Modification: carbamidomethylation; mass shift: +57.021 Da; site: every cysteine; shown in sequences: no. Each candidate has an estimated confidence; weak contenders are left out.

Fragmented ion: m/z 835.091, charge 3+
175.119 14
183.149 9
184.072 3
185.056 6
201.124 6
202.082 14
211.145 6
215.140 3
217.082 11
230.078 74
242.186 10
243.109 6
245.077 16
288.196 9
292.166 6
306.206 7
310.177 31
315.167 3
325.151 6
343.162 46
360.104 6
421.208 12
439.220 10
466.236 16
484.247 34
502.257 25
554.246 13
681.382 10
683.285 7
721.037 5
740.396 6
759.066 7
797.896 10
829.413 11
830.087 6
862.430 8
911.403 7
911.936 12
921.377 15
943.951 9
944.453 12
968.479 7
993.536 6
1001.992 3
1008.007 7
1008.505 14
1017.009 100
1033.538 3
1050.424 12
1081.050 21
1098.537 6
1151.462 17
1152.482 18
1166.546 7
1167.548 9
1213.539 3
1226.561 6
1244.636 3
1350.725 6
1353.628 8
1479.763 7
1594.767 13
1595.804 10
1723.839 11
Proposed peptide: NDIKPIWQRPSKEVEEDEYK
Probability: 0.99
Mods: none
Molecular formula: C111H171N29O37
Calculated monoisotopic mass: 2502.2391 Da
Explained intensity: 57%
Protein's organism: Homo sapiens
Precursor neutral mass: 2502.251 Da
Order not shown by the fragments: N1-D2, W7-E13, V14-E15, Y19-K20
Assigned peaks: 1017.009 is y(16)^2+, 230.078 is b(2), 343.162 is b(3), 310.177 is y(2), 1081.050 is y(17)^2+, 245.077 is int. ED, 1008.505 is y(16)-H2O^2+ 13C, 202.082 is a(2), 554.246 is y(4), 421.208 is y(3)-H2O, 911.936 is y(14)^2+, 217.082 is int. ED-CO, 829.413 is p-NH3^3+, 439.220 is y(3), 242.186 is int. IK, 681.382 is int. PIWQR, 183.149 is int. PI-CO, 683.285 is y(5), 911.403 is y(7), 1008.007 is y(16)-H2O^2+, 968.479 is y(15)^2+, 211.145 is int. PI, 292.166 is y(2)-H2O, 325.151 is b(3)-H2O, 721.037 is y(17)^3+, 315.167 is a(3)

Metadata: Sample organism: Homo sapiens. The sample: material: colon mucosa biopsy (sigmoid); clinical group: ulcerative colitis (non-inflamed tissue); method: nanoLC C18, Q Exactive Plus, positive DDA, label-free. The spectra were recorded with HCD fragmentation.